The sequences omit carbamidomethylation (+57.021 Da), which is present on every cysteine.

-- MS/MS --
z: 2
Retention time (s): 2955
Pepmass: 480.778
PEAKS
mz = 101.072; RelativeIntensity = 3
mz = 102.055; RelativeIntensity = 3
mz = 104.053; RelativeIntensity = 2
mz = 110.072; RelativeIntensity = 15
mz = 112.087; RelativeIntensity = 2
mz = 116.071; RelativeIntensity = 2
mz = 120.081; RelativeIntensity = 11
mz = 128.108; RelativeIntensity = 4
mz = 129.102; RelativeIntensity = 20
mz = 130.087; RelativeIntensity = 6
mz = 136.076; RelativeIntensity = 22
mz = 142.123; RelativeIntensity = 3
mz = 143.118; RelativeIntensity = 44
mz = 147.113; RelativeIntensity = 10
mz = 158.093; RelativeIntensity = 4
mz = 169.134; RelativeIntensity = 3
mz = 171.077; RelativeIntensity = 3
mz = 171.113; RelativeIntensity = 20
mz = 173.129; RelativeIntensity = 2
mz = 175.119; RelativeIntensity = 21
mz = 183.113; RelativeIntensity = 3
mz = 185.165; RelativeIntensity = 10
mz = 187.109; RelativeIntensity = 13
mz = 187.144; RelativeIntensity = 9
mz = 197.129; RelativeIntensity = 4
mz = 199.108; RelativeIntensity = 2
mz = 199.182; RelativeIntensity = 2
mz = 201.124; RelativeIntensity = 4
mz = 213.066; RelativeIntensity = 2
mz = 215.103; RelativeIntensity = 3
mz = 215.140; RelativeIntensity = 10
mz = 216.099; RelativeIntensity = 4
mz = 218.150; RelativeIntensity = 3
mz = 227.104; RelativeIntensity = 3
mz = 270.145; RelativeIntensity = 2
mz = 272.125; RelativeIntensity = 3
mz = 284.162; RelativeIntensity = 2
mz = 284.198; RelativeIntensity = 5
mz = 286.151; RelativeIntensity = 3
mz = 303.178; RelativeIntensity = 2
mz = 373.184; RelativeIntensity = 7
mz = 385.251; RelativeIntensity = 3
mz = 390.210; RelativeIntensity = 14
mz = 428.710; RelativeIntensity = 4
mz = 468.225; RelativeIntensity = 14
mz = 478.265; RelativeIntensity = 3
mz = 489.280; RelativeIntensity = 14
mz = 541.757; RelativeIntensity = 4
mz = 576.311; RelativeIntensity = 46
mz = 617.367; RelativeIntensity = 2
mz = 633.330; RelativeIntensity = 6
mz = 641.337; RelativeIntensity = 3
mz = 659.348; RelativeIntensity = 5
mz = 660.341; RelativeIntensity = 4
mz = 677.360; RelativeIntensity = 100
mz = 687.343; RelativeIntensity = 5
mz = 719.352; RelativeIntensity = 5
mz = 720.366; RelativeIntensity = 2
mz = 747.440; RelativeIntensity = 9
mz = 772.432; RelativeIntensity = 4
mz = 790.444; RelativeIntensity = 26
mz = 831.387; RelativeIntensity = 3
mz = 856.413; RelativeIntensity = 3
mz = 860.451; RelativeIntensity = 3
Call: GLITSVSQR, near certain
Modified residues: none
Elemental formula: C40H73N13O14
Share of listed intensity explained: 62%
Neutral mass: 959.541 Da
Residues the ladder does not order: G1-L2
Interpreted peaks: [(101.072, "imm. Q"), (112.087, "imm. R-NH3"), (143.118, "a2+"), (158.093, "y1-NH3+"), (171.113, "b2+"), (175.119, "y1+"), (187.109, "internal-SV"), (187.144, "internal-IT-CO"), (197.129, "internal-IT-H2O"), (215.140, "internal-IT"), (216.099, "internal-SQ"), (284.198, "b3+"), (286.151, "y2-NH3+"), (303.178, "y2+"), (373.184, "y3-NH3+"), (390.210, "y3+"), (489.280, "y4+"), (576.311, "y5+"), (659.348, "y6-H2O+"), (677.360, "y6+"), (772.432, "y7-H2O+"), (790.444, "y7+")]

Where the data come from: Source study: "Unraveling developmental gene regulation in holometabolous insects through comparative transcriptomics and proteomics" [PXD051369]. The material is from Bombyx mori. Sample conditions: material: whole animal; time: pupa, day 3 post-pupation; stage: pupa. The sample was digested using trypsin. The fragmentation method was HCD, and the measurements were made on Orbitrap Exploris 480.